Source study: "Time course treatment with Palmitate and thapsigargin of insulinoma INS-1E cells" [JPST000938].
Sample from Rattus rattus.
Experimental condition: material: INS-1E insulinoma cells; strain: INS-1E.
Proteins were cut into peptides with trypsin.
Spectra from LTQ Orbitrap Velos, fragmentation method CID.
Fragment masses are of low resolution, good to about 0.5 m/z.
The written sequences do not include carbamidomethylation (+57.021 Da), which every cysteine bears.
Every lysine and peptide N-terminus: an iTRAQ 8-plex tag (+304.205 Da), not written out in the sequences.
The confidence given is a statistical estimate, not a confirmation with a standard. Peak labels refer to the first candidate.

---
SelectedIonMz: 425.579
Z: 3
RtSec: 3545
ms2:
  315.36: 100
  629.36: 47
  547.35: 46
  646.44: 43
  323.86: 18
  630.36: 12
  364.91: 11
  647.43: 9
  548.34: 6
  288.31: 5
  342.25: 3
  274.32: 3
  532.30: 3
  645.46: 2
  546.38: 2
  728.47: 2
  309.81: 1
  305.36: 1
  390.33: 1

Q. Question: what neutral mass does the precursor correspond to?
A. Applying (m/z − 1.00728) × 3 yields 1273.715 Da.

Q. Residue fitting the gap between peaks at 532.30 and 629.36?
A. The spacing comes out at 97.06. That corresponds to proline (P), residue mass 97.05.

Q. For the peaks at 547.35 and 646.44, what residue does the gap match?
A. For a gap of 99.09, the match is valine (V), with residue mass 99.07.

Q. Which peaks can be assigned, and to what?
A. y2 +LR 288.31, y4 +ED 532.30, y5 +P 629.36, y5++ 315.36, y6 +V 728.47, y6++ 364.91, b2 +LE 547.35, b2++ 274.32, b3 +V 646.44, b3++ 323.86, b2 iso1 548.34, y5 iso1 630.36, b3 iso1 647.43

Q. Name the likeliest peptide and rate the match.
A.
1. LEVPEDLR (confidence 0.85)
2. LEVPEDIR (confidence 0.10)
Leucine and isoleucine cannot be told apart here.

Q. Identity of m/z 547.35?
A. mz=547.35; ion=b2; description=the first 2 residues (LE), charge 1+

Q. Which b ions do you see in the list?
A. b2 and b3.

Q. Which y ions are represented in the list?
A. y2, y4, y5 and y6.